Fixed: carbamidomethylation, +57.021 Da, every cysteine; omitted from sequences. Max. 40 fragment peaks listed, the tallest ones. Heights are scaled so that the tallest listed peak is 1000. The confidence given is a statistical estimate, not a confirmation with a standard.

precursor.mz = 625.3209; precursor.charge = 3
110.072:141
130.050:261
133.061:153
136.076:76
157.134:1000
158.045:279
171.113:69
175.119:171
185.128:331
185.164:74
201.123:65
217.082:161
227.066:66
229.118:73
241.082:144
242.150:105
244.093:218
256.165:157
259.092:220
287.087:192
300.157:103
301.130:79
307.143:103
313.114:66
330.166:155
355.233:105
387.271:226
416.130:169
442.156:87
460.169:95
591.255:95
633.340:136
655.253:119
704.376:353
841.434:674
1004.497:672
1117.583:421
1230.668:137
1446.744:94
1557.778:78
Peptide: ALDQSEIIYHAMDIVR
Confidence: 0.99
Modified residues: none | Theoretical neutral mass: 1872.9404 Da | Intensity explained: 69% | Peptide ends: one end was not made by the enzyme | Residues whose order the peaks leave open: A1-L2, S5-E6, M12-D13, I14-V15
Fragment assignments: 175.119 -> y1, 387.271 -> y3, 633.340 -> y5, 704.376 -> y6, 841.434 -> y7, 1004.497 -> y8, 1117.583 -> y9, 1230.668 -> y10, 1446.744 -> y12, 185.128 -> b2, 300.157 -> b3, 1557.778 -> y13-NH3, 157.134 -> a2, 201.123 -> int. LD-CO, 217.082 -> int. SE, 229.118 -> int. LD, 244.093 -> int. DQ, 301.130 -> int. YH, 330.166 -> int. SEI, 460.169 -> int. DQSE, 110.072 -> H immonium, 136.076 -> Y immonium

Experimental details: Species listed for the study: Spodoptera frugiperda and Trichoplusia ni. Experimental condition: strain: Sf21; material: cells; extract: tryptic peptides, high pH reversed-phase prefractionated; method: MaxQuant Andromeda peak list, HCD FTMS. The sample was digested using trypsin. The peak lists were processed by MaxQuant, which moves fragments of known charge to their 1+ m/z.